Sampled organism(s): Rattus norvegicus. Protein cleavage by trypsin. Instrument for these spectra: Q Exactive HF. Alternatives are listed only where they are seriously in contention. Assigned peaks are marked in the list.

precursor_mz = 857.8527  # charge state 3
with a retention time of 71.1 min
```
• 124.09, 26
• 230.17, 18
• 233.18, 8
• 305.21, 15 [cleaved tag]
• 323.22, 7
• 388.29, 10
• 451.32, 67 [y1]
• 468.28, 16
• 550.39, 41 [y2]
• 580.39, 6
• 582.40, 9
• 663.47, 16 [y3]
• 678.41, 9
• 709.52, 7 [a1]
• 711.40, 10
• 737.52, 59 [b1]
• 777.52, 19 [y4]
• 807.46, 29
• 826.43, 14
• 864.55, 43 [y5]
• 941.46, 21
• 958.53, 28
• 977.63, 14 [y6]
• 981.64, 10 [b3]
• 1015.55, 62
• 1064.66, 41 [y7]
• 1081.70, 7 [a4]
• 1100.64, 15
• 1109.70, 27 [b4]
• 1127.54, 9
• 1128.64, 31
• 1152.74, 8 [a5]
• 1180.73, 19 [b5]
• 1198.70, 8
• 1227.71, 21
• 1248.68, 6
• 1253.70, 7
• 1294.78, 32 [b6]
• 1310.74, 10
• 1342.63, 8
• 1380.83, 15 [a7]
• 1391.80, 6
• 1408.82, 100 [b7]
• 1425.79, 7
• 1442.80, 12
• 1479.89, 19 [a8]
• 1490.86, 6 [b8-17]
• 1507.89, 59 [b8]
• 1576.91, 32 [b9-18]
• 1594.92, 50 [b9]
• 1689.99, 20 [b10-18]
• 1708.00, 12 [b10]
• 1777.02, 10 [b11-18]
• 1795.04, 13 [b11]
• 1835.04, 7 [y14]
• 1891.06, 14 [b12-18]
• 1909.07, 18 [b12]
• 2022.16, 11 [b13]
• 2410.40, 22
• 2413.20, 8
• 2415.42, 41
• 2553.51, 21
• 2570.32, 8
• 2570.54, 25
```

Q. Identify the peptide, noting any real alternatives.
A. [TMTpro]-K[TMTpro]PFQANNVSLSNLVK[TMTpro]
Probability correct: 99%
Likely also present: [TMTpro]-YPIEHGIITNWDDMEK[TMTpro], charge 3, m/z 857.11; its peaks: 678.41 b3, 711.40 y3, 807.46 b4, 826.43 y4, 941.46 y5, 1127.54 y6, 1227.71 b8, 1342.63 y8, 1442.80 b10